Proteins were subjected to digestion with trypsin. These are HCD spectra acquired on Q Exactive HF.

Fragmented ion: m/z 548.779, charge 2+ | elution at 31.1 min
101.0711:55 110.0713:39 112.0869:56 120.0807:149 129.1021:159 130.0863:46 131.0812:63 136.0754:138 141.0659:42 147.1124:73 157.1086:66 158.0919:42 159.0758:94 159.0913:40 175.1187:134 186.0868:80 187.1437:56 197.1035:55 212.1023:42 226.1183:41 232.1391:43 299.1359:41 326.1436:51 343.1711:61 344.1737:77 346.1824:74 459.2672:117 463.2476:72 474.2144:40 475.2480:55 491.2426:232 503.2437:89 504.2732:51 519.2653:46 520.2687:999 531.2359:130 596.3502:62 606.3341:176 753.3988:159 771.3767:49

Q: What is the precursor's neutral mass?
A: Result 1095.543 Da; calc: (m/z − 1.00728) × 2.

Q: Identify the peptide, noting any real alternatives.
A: GTGQFFINGR 0.99

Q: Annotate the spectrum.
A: 175.1187 is y1+, 232.1391 is y2+, 346.1824 is y3+, 459.2672 is y4+, 606.3341 is y5+, 753.3988 is y6+, 520.2687 is y9++, 159.0758 is b2+, 157.1086 is y1-H2O+, 158.0919 is y1-NH3+, 141.0659 is b2-H2O+, 326.1436 is b4-H2O+, 131.0812 is a2+, 186.0868 is int. GQ, 101.0711 is immonium Q, 112.0869 is immonium R-NH3, 120.0807 is immonium F

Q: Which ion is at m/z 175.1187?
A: At m/z 175.1187: y1+, corresponding to the last residue (R), charge 1+.

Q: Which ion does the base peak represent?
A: The peak at m/z 520.2687 is y9++: the last 9 residues (TGQFFINGR), charge 2+.

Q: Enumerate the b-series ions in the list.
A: b2.